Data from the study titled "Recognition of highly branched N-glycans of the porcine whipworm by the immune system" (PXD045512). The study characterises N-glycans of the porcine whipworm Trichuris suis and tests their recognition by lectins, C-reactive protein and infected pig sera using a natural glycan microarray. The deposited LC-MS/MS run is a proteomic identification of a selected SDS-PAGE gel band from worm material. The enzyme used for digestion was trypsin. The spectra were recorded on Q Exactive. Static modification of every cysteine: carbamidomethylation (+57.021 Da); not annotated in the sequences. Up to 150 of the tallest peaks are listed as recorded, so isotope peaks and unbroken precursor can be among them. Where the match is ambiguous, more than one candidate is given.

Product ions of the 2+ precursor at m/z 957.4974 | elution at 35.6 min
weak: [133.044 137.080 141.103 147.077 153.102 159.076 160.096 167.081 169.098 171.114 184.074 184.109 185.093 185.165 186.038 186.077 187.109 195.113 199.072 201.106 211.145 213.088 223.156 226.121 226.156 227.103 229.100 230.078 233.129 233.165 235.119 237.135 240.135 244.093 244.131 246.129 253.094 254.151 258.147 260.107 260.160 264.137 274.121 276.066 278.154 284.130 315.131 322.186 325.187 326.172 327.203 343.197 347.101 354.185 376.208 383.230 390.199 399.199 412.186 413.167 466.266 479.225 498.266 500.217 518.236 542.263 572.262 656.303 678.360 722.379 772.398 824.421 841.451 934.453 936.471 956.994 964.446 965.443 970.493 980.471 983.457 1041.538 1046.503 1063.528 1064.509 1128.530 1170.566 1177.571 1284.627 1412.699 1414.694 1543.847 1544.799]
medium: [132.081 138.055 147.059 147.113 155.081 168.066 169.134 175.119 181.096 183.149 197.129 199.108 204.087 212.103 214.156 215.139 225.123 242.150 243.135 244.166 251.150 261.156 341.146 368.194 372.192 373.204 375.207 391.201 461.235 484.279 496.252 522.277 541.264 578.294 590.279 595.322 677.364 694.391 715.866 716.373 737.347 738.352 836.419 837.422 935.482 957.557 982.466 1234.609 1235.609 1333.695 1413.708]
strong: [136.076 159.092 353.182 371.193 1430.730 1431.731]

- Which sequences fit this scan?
  ELQLPVGNQVVFEAENK (90%)

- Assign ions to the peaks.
  147.113  y1
169.134  internal PV-CO
183.149  internal LP-CO
197.129  internal PV
211.145  internal LP
214.156  internal LQ-CO
215.139  a2
225.123  b2-H2O
242.150  internal LQ
243.135  b2
244.093  internal EN
244.131  y2-NH3
254.151  internal PVG
261.156  y2
315.131  internal AEN
327.203  internal QVV
343.197  a3
353.182  b3-H2O
354.185  b3-H2O isotope
368.194  internal PVGN
371.193  b3
390.199  y3
399.199  internal VGNQ
461.235  y4
466.266  b4-H2O
484.279  b4
496.252  internal PVGNQ
572.262  y5-H2O
590.279  y5
595.322  internal PVGNQV
715.866  y13 2+
716.373  y13 2+ isotope
737.347  y6
738.352  y6 isotope
836.419  y7
837.422  y7 isotope
935.482  y8
1234.609  y11
1235.609  y11 isotope
1413.708  y13-NH3
1430.730  y13
1431.731  y13 isotope

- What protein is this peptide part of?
  Insulin-degrading enzyme (M513_00656, A0A085MMI4), residues 770 to 786 (shared; other genes: 1).

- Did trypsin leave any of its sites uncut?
  No site was missed.

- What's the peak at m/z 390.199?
  At m/z 390.199: y3, corresponding to the last 3 residues (ENK), charge 1+.